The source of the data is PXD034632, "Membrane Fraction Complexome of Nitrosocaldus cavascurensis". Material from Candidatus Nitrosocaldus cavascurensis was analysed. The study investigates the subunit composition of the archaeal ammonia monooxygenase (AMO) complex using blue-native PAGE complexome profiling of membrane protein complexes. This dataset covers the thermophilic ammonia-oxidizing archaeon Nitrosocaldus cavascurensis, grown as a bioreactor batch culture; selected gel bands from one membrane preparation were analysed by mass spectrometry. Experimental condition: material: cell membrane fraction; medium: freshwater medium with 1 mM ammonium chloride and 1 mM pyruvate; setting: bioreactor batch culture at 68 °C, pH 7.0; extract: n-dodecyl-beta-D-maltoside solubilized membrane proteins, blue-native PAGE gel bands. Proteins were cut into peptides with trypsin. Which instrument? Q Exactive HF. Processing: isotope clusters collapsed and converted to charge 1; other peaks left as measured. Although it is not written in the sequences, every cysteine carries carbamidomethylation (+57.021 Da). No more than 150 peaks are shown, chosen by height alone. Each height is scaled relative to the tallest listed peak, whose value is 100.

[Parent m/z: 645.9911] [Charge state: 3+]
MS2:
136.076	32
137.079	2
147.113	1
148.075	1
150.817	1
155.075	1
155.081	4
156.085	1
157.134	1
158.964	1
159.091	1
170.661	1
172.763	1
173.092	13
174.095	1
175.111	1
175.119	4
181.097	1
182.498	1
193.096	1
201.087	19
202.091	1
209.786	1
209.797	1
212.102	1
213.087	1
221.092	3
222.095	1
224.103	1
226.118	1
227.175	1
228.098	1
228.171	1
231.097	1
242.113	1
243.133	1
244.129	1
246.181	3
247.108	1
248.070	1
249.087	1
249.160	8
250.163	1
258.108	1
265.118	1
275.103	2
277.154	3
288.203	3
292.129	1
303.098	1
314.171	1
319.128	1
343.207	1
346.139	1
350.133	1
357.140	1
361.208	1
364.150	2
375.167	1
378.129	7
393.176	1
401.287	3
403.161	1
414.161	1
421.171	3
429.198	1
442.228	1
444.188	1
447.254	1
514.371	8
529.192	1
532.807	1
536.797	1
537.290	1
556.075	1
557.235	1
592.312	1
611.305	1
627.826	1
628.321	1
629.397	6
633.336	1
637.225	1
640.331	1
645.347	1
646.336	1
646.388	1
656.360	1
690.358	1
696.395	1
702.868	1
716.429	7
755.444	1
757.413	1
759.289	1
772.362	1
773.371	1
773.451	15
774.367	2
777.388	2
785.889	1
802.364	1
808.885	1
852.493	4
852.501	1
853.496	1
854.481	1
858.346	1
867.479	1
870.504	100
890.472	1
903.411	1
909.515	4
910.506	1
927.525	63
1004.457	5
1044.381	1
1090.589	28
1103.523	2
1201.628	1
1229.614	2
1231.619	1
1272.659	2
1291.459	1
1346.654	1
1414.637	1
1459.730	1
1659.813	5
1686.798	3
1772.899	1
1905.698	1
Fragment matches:
m/z 147.113: y1 +K
m/z 246.181: y2 +V
m/z 361.208: y3 +D
m/z 611.305: y5 +SY
m/z 774.367: y6 +Y
m/z 903.411: y7 +E
m/z 1004.457: y8 +T
m/z 1103.523: y9 +V
m/z 1231.619: y10 +K
m/z 1346.654: y11 +D
m/z 1459.730: y12 +L
m/z 1659.813: y14 +AE
m/z 1772.899: y15 +L
m/z 277.154: b2 +YL
m/z 228.171: y2-H2O
m/z 785.889: y13-H2O++
m/z 249.160: a2
m/z 136.076: immonium Y
m/z 137.079: immonium Y 13C
m/z 250.163: a2 13C
What it could be:
- YLAELDKVTEYSYDVK (0.99)
Formula: C89H134N18O30
Theoretical neutral mass: 1934.9513 Da
Precursor mass error: +0.1 ppm
Backbone bonds with an ion: 13 of 15
Protein: Uncharacterized protein (NCAV_0122, A0A2K5ANV6)
Position in protein: 335-350
Precursor neutral mass: 1934.951 Da
Residues whose order the peaks leave open: A3-E4, S12-Y13